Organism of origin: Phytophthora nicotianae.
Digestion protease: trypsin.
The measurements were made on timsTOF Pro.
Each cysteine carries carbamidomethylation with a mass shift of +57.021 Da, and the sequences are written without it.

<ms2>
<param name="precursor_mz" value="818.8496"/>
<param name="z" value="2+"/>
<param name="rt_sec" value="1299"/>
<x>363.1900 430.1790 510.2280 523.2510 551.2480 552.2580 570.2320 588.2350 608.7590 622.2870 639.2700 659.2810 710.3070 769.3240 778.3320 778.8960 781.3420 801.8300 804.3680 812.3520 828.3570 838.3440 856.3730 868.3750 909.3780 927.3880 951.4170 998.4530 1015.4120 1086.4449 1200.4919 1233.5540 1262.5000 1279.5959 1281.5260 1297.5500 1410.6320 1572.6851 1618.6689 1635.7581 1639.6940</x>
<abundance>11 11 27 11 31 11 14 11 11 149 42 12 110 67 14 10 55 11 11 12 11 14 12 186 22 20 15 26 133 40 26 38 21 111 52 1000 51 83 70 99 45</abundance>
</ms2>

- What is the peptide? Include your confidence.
  [-17.0265]-QDLPNAM[+15.9949]SAAEM[+15.9949]TDK 99%

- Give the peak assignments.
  {"363.19": "y3", "510.23": "y4", "639.27": "y5", "710.31": "y6", "781.34": "y7", "868.38": "y8", "1015.41": "y9", "1086.44": "y10", "1200.49": "y11", "1297.55": "y12", "1410.63": "y13", "551.25": "b5", "622.29": "b6", "769.32": "b7", "927.39": "b9", "951.42": "y9-CH4SO", "1233.55": "y12-CH4SO", "838.34": "b8-H2O", "909.38": "b9-H2O", "523.25": "a5", "430.18": "internal PNAM[+15.9949]"}

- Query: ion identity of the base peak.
  It is y12 at m/z 1297.5500: the last 12 residues (PNAMSAAEMTDK), charge 1+.

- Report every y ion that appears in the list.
  y3, y4, y5, y6, y7, y8, y9, y10, y11, y12 and y13.

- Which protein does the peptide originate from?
  ADP-ribosylation factor (AM587_10016134, A0A0W8BJK9), residues 128 to 142 (shared; other genes: 3).

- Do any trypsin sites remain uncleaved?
  No.